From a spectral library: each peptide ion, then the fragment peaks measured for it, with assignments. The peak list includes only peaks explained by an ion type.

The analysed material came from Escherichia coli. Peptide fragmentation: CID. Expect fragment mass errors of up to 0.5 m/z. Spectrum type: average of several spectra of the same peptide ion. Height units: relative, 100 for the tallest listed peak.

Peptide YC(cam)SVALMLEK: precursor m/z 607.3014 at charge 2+
307.00	9	b2-NH3
324.00	29	b2
389.30	6	y3
411.20	4	b3
436.90	26	y8-H2O²⁺
492.20	9	b4-H2O
510.10	2	b4
520.20	14	y4
521.30	3	y4+i
525.80	6	y9²⁺
563.20	2	b5-H2O
633.30	11	y5
676.30	2	b6-H2O
694.30	3	b6
704.30	33	y6
705.40	10	y6+i
803.40	15	y7
804.40	6	y7+i
872.50	7	y8-H2O
890.40	100	y8
891.40	41	y8+i
920.50	3	b8-H2O
938.40	26	b8
939.30	7	b8+i
Match confidence: very strong

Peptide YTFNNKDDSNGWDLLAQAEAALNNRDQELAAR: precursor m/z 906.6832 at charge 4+
786.20	68	y14²⁺
836.00	23	b14²⁺
885.40	83	y16²⁺
892.40	28	b15²⁺
977.60	100	y18²⁺
1034.30	49	y19²⁺
1091.50	47	y20²⁺
1127.50	9	b20²⁺
Match confidence: very strong

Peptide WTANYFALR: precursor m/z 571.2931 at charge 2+
175.20	5	y1
288.30	20	y2 or b2
341.30	12	y3-H2O or b3-H2O
359.30	24	b3 or y3
456.20	8	b4-NH3
473.30	6	b4
488.40	5	y4-H2O
506.30	56	y4
507.30	13	y4+i
619.30	24	b5-NH3
620.30	7	b5-NH3+i
636.40	7	b5
669.50	26	y5
670.50	9	y5+i
766.40	10	b6-NH3
783.40	37	b6 or y6
837.40	14	b7-NH3
838.50	5	b7-NH3+i
854.50	100	y7
855.50	35	y7+i
955.60	15	y8
956.60	5	y8+i
Match confidence: very strong